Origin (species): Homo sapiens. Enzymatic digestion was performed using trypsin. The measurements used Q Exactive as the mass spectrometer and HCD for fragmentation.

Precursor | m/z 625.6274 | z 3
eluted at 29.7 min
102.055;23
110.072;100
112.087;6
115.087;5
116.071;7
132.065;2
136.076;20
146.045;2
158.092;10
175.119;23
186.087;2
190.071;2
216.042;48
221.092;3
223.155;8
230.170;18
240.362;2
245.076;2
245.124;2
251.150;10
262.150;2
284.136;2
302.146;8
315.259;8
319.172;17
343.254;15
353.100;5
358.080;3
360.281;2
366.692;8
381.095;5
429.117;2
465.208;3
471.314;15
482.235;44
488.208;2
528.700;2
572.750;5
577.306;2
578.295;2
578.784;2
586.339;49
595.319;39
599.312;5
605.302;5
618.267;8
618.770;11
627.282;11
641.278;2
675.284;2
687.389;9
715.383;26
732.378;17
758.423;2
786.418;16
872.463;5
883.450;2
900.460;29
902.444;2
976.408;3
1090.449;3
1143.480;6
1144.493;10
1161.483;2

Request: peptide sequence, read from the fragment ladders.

From precursor m/z 625.6274 and charge 3+, the neutral mass comes to 1873.860 Da.

In the y series, reading runs from the C-terminus and begins at water plus a proton (19.018):
y1 175.119: +156.101 = R
y2 262.150: +87.031 = S
y3 319.172: +57.022 = G
y4 482.235: +163.063 = Y
y5 595.319: +113.084 = L/I
y6 732.378: +137.059 = H
Last y -> MH+ (whole peptide): 1142.49 = an unread stretch

Stepping through the b ions from the N-terminus, beginning from a proton (1.007):
b1 343.254: +342.247 = L/I with the terminal +229.16
b2 471.314: +128.060 = Q
b3 586.339: +115.025 = D
b4 715.383: +129.044 = E
b5 786.418: +71.035 = A
b6 900.460: +114.042 = N
b7 1143.480: +243.020 = Y(+79.97)

The assignment is (tmt)-LQDEANY(ph)HLYGSR, and calculation gives its mass as 1873.856 Da. The mass differences alone cannot distinguish L from I.

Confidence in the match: 0.99
Assignments: E immonium = 102.055, H immonium = 110.072, R-NH3 immonium = 112.087, Y immonium = 136.076, y1-NH3 = 158.092, y1 = 175.119, int. AN = 186.087, Y(ph) immonium = 216.042, int. YG = 221.092, int. HL-CO = 223.155, intact tag = 230.170, int. DE = 245.076, y2-NH3 = 245.124, int. HL = 251.150, y2 = 262.150, y3-NH3 = 302.146, a1 = 315.259, y3 = 319.172, b1 = 343.254, int. Y(ph)H-CO = 353.100, int. NY(ph) = 358.080, y6 2+ = 366.692, int. Y(ph)H = 381.095, int. ANY(ph) = 429.117, y4-NH3 = 465.208, b2 = 471.314, y4 = 482.235, y7 2+ = 488.208, y5-H2O = 577.306, y5-NH3 = 578.295, b3 = 586.339, y5 = 595.319, a4 = 687.389, b4 = 715.383, y6 = 732.378, a5 = 758.423, b5 = 786.418, a6 = 872.463, b6 = 900.460, b7 = 1143.480